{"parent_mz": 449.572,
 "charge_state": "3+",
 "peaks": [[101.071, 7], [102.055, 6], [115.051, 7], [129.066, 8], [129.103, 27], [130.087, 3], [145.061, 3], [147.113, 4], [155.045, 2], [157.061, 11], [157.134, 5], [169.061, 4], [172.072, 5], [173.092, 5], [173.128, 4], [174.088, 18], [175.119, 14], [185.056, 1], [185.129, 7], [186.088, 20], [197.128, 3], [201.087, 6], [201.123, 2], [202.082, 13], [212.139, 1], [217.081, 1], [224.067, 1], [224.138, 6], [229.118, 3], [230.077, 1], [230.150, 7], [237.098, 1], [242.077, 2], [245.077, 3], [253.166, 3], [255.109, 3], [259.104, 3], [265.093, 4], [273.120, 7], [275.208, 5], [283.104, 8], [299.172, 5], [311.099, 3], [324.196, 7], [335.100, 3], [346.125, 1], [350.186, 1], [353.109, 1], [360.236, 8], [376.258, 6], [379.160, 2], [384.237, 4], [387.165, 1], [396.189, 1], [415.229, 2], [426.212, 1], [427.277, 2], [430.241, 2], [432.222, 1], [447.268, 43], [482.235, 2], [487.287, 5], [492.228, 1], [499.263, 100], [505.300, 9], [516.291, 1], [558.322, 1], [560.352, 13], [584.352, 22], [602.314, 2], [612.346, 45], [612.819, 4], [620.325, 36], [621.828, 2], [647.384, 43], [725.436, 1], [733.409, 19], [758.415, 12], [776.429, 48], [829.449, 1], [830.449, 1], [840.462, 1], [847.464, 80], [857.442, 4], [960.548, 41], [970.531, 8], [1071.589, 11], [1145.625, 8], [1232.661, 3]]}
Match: NSGQLAESLSGKR (0.99)
Calculated mass: 1345.6950 Da | Matched intensity: 54% | Bonds covered: 11 of 12 | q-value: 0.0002 | Measured neutral mass: 1345.694 Da | Residues the ladder does not order: G11-K12
What each peak is: 101.071 [imm Q]; 102.055 [imm E]; 145.061 [int. SG]; 157.134 [int. LA-CO]; 173.092 [int. AE-CO]; 173.128 [int. SL-CO]; 174.088 [a2]; 175.119 [y1]; 185.056 [b2-NH3]; 185.129 [int. LA]; 186.088 [int. GQ]; 201.087 [int. AE]; 201.123 [int. SL]; 202.082 [b2]; 217.081 [int. ES]; 224.138 [y4++]; 242.077 [b3-NH3]; 255.109 [int. SGQ-H2O]; 259.104 [b3]; 273.120 [int. SGQ]; 299.172 [int. GQL]; 324.196 [y6++]; 360.236 [y3]; 387.165 [b4]; 415.229 [y8-H2O++]; 430.241 [y4-NH3]; 447.268 [y4]; 482.235 [b5-H2O]; 560.352 [y5]; 647.384 [y6]; 758.415 [y7-H2O]; 776.429 [y7]; 829.449 [y8-H2O]; 830.449 [y8-H2O 13C]; 847.464 [y8]; 960.548 [y9]; 1071.589 [y10-NH3]; 1145.625 [y11]; 1232.661 [y12]

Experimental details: Sampled organism(s): Trypanosoma brucei. Recorded for this sample: material: cells; time: bloodstream form. The proteins had been digested by trypsin. The mass spectrometer was Q Exactive. Processing: isotope clusters collapsed and converted to charge 1; other peaks left as measured.